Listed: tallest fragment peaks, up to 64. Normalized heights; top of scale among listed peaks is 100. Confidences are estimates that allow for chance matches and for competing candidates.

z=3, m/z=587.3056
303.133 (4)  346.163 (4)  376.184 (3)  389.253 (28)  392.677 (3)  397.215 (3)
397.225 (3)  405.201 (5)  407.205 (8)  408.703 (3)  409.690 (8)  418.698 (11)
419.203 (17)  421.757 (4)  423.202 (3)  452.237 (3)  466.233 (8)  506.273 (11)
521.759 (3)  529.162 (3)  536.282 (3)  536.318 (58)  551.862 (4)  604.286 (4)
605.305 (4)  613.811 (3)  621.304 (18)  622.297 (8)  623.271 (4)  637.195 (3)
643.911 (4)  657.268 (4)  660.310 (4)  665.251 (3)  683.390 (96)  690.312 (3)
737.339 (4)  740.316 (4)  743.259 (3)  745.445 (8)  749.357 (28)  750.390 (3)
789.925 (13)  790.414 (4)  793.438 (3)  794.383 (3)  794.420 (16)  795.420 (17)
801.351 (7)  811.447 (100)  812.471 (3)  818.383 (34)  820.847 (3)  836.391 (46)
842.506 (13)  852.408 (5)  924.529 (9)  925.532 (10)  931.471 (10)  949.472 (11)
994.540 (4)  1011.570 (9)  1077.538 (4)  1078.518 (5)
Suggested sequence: PHTAVDQSLQFFITR
Assignment confidence: near certain, 99%
Also possible: nothing close
Modifications: none
Calculated monoisotopic mass: 1758.9053 Da
Precursor mass error: -5.9 ppm
Explained intensity: 73%
Backbone bonds with an ion: 9 of 14
Marked peaks: {"389.253": "y3", "536.318": "y4", "683.390": "y5", "811.447": "y6", "924.529": "y7", "1011.570": "y8", "407.205": "b4", "506.273": "b5", "621.304": "b6", "749.357": "b7", "836.391": "b8", "418.698": "b8^2", "949.472": "b9", "1077.538": "b10", "793.438": "y6-18", "794.420": "y6-17", "397.225": "y6-18^2", "994.540": "y8-17", "818.383": "b8-18", "409.690": "b8-18^2", "931.471": "b9-18", "466.233": "b9-18^2", "604.286": "b11-17^2", "423.202": "internal-QFF", "925.532": "y7 M+1"}

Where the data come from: Source organism: Adineta vaga. Experimental condition: material: whole animal soluble protein extract. Proteolysis was carried out with trypsin. Measured on timsTOF Pro.